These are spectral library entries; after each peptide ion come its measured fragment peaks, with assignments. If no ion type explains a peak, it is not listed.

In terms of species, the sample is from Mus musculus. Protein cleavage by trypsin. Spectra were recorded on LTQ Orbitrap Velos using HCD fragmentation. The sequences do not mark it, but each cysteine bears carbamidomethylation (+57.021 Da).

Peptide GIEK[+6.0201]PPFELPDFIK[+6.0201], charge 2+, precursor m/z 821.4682
> 1208.669 | 50 (y(10))
> 1111.605 | 15 (y(9))
> 738.443 | 5 (y(6))
> 625.365 | 21 (y(5))
> 604.837 | 23 (y(10)^2+)
> 584.309 | 16 (int PPFEL)
> 473.243 | 4 (int LPDF)
> 471.222 | 15 (int PPFE)
> 413.285 | 5 (y(3))
> 360.155 | 12 (int PDF)
> 264.166 | 11 (int EK[+6.0201])
> 246.154 | 78 (int EK[+6.0201]-H2O)
> 213.087 | 4 (int PD)
> 171.113 | 26 (b(2))
> 153.133 | 6 (y(1))
> 143.118 | 29 (a(2))
> 135.122 | 100 (y(1)-H2O)
> 120.081 | 22 (imm(F))
ID confidence: 99%

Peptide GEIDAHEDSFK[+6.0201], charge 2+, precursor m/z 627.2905
> 1067.509 | 14 (y(9))
> 954.420 | 83 (y(8))
> 936.400 | 13 (y(8)-H2O)
> 839.392 | 42 (y(7))
> 768.356 | 43 (y(6))
> 631.306 | 68 (y(5))
> 534.263 | 36 (y(9)^2+)
> 502.260 | 26 (y(4))
> 477.719 | 32 (y(8)^2+)
> 420.207 | 30 (y(7)^2+)
> 387.232 | 30 (y(3))
> 382.135 | 14 (int HED)
> 300.156 | 14 (b(3))
> 229.118 | 38 (int ID)
> 187.072 | 100 (b(2))
> 159.076 | 80 (a(2))
> 153.133 | 80 (y(1))
> 136.106 | 62 (y(1)-NH3)
> 135.123 | 67 (y(1)-H2O)
> 120.081 | 59 (imm(F))
> 110.072 | 51 (imm(H))
ID confidence: 99%

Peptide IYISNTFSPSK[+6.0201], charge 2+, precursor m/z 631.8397
> 986.528 | 42 (y(9))
> 873.441 | 43 (y(8))
> 424.249 | 24 (y(4))
> 337.218 | 56 (y(3))
> 277.155 | 53 (b(2))
> 272.124 | 12 (int SPS)
> 249.160 | 100 (a(2))
> 240.166 | 11 (y(2))
> 216.098 | 11 (int NT)
> 153.133 | 21 (y(1))
> 136.076 | 99 (imm(Y))
> 135.123 | 61 (y(1)-H2O)
> 120.081 | 17 (imm(F))
ID confidence: 99%

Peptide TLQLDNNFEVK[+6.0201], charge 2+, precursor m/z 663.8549
> 1095.533 | 10 (y(9)-NH3)
> 984.508 | 21 (y(8))
> 871.422 | 25 (y(7))
> 756.396 | 15 (y(6))
> 547.783 | 22 (y(9)-H2O^2+)
> 343.198 | 12 (b(3))
> 252.201 | 16 (y(2))
> 215.139 | 22 (b(2))
> 197.128 | 15 (b(2)-H2O)
> 187.144 | 100 (a(2))
> 153.133 | 18 (y(1))
> 136.107 | 10 (y(1)-NH3)
> 135.122 | 12 (y(1)-H2O)
> 120.081 | 39 (imm(F))
> 101.072 | 50 (imm(Q))
ID confidence: 99%

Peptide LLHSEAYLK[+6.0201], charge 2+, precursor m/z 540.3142
> 853.458 | 32 (y(7))
> 716.395 | 50 (y(6))
> 651.349 | 18 (b(6))
> 427.229 | 69 (y(7)^2+)
> 418.725 | 14 (y(7)-H2O^2+ isotope)
> 418.224 | 14 (y(7)-H2O^2+)
> 364.234 | 18 (b(3))
> 288.121 | 14 (int SEA)
> 266.217 | 25 (y(2))
> 199.181 | 32 (a(2))
> 153.133 | 61 (y(1))
> 136.106 | 37 (y(1)-NH3)
> 136.076 | 30 (imm(Y))
> 135.123 | 54 (y(1)-H2O)
> 110.072 | 100 (imm(H))
ID confidence: 99%

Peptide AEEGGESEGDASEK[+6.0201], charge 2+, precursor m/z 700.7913
> 1071.446 | 45 (y(11))
> 828.369 | 21 (y(8))
> 741.330 | 18 (y(7))
> 612.288 | 37 (y(6))
> 440.243 | 18 (y(4))
> 369.207 | 18 (y(3))
> 201.087 | 100 (b(2))
> 173.092 | 82 (a(2))
> 135.123 | 13 (y(1)-H2O)
> 102.056 | 16 (imm(E))
ID confidence: 99%